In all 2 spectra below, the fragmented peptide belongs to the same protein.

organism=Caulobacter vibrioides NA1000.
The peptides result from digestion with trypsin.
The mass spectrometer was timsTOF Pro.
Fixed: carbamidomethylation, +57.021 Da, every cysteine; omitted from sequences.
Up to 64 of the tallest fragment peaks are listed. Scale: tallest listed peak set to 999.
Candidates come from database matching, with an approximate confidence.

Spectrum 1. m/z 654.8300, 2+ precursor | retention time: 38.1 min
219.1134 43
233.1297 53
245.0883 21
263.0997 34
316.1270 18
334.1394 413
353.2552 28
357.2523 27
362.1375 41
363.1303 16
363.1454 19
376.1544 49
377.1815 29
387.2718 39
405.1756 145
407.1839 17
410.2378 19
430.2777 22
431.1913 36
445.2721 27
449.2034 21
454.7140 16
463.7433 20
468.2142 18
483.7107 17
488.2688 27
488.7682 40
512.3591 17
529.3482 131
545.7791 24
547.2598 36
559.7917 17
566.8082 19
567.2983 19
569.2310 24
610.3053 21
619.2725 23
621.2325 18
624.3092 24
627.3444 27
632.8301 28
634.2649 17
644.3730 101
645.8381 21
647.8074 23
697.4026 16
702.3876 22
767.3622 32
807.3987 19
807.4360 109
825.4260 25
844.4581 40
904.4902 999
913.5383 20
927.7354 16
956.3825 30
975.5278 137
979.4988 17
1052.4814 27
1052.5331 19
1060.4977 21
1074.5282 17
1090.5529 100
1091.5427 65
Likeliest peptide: AFDAPYDVAAIR, high
What each peak is: 904.4902 -> y(8), 334.1394 -> b(3), 405.1756 -> b(4), 975.5278 -> y(9), 529.3482 -> y(5), 807.4360 -> y(7), 644.3730 -> y(6), 1090.5529 -> y(10), 219.1134 -> b(2), 431.1913 -> int. FDAP, 377.1815 -> a(4), 627.3444 -> y(6)-NH3, 488.2688 -> y(9)^2, 545.7791 -> y(10)^2, 430.2777 -> y(4), 449.2034 -> int. YDVA, 610.3053 -> y(11)-H2O^2, 316.1270 -> b(3)-H2O

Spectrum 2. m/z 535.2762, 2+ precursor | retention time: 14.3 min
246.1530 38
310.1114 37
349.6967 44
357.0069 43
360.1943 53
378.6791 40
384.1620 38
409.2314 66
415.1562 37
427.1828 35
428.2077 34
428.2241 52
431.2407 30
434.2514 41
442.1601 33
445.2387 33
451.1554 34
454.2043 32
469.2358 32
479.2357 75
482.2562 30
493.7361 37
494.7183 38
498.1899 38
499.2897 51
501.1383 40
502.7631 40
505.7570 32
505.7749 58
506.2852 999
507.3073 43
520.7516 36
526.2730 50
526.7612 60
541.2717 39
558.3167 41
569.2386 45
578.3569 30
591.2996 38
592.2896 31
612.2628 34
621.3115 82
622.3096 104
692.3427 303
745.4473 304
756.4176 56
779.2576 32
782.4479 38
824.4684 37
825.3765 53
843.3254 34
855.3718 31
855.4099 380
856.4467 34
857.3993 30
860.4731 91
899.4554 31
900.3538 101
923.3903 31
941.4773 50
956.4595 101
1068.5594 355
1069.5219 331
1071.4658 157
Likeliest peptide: ITYADPPHR, high
What each peak is: 506.2852 -> y(4), 855.4099 -> y(7), 692.3427 -> y(6), 956.4595 -> y(8), 621.3115 -> y(5), 409.2314 -> y(3), 526.7612 -> precursor-NH3^2, 360.1943 -> b(3)-H2O, 526.2730 -> precursor-H2O^2, 428.2077 -> y(7)^2

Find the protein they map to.
Cysteine desulfurase (CCNA_01936, A0A0H3CAQ0).

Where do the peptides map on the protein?
AFDAPYDVAAIR (2-13), ITYADPPHR (266-274).

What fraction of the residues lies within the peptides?
21 of 408 residues, which is 5%.